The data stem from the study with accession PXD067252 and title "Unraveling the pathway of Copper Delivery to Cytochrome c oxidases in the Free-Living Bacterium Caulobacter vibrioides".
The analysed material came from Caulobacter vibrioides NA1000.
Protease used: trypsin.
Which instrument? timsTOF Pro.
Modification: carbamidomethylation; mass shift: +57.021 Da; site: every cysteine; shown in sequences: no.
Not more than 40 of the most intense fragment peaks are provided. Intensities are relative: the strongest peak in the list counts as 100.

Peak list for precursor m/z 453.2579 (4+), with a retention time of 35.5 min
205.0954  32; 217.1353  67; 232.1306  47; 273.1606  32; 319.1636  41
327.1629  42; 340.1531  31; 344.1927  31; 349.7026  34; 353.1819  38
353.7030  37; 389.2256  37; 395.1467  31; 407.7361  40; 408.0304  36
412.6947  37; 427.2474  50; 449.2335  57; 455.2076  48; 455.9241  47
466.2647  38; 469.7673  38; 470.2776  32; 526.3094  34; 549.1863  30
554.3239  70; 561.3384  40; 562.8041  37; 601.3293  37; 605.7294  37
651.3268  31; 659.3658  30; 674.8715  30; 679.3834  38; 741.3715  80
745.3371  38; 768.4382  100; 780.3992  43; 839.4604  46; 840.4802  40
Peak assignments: b(4) = 427.25, y(9)²⁺ = 469.77, y(11)-H2O²⁺ = 562.80, y(6)-H2O = 679.38, y(7) = 768.44, y(8) = 839.46
What it could be:
  ALIEQLGFVAASKHPTK, probability 90%
Theoretical neutral mass: 1809.0149 Da; Error: -6.8 ppm; Intensity explained: 18%; Bond coverage: 4 of 16; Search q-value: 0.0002; Protein: 4-hydroxyphenylpyruvate dioxygenase (CCNA_02616, A0A0H3CB33); Position in protein: 30-46; Species: Caulobacter vibrioides